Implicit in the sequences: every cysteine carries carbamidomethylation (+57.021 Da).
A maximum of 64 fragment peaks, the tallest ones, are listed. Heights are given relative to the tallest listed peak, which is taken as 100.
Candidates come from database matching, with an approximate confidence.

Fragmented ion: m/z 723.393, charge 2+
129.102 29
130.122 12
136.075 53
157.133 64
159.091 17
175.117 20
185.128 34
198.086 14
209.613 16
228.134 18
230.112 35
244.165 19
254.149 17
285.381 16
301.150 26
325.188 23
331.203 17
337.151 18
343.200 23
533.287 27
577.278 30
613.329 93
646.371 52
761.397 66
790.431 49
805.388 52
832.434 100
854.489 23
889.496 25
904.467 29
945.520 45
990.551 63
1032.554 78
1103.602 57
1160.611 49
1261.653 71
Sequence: AITGASLADIMAK(+27.99)R (0.90)
PTMs: formylation on K13
Formula: C61H108N18O20S
Explained intensity: 55%
Backbone bonds with an ion: 10 of 13
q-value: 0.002
Source protein: Large ribosomal subunit protein eL24 (RPL24, P83731)
Residues whose order the peaks leave open: A1-I2, M11-K13
Fragment ions: 175.117 y1; 533.287 y4; 646.371 y5; 761.397 y6; 832.434 y7; 945.520 y8; 1032.554 y9; 1103.602 y10; 1160.611 y11; 1261.653 y12; 185.128 b2; 343.200 b4; 325.188 b4-H2O; 157.133 a2; 228.134 internal AK(+27.99); 230.112 internal TGA

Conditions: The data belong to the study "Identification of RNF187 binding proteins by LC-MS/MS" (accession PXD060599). The biological material was derived from Homo sapiens. Anti-Flag immunoprecipitation from transfected SSC lysates; SDS-PAGE, in-gel DTT/IAA reduction-alkylation, trypsin digestion, StageTip desalting; nano-LC (Easy-nLC 1200, C18 75 µm x 160 mm) on Orbitrap Fusion Lumos, DDA, HCD, label-free. The sample: strain: human spermatogonial stem cell line; material: cell lysate immunoprecipitate; treatment: GFP control (anti-Flag IP); genotype: GFP control plasmid; medium: DMEM/F-12 with 10% FBS; extract: anti-Flag immunoprecipitation, in-gel tryptic digest. Proteolysis was carried out with trypsin. Source instrument: Orbitrap Fusion Lumos. Where isotope peaks gave a fragment's charge, it was converted to its singly charged m/z.